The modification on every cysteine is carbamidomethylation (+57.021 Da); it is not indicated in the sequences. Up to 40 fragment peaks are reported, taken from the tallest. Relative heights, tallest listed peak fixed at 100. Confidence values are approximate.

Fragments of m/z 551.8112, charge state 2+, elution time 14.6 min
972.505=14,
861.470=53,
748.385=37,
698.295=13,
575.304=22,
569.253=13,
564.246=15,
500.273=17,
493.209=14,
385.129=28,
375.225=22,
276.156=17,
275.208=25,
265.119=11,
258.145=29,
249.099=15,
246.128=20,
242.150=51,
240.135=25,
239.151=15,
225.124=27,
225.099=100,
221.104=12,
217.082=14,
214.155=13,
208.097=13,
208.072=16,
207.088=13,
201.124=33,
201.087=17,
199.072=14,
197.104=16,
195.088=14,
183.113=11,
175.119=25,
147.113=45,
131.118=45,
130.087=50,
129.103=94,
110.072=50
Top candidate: IQLSEEQKK (99%)
Molecular formula: C47H83N13O17
Theoretical neutral mass: 1101.6030 Da
Precursor error: +4.4 ppm
Intensity explained: 41%
Bonds covered: 4 of 8
Protein: Periplakin (Ppl, Q9R269)
Measured neutral mass: 1101.608 Da
Labelled peaks:
- y1-H2O, 129.103
- y1-NH3, 130.087
- y1, 147.113
- a2, 214.155
- b2-NH3, 225.124
- b2, 242.150
- y4-NH3²⁺, 258.145
- y2, 275.208
- y6, 748.385
- y7, 861.470
- y8-NH3, 972.505

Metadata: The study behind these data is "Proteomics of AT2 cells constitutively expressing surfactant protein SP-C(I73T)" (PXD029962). The sample was sourced from Mus musculus. Recorded for this sample: strain: C57BL/6J; material: isolated lung alveolar type 2 cells; genotype: wild type (WT/CreERT). Protein cleavage by trypsin. The fragmentation method was HCD, and the measurements were made on Q Exactive HF.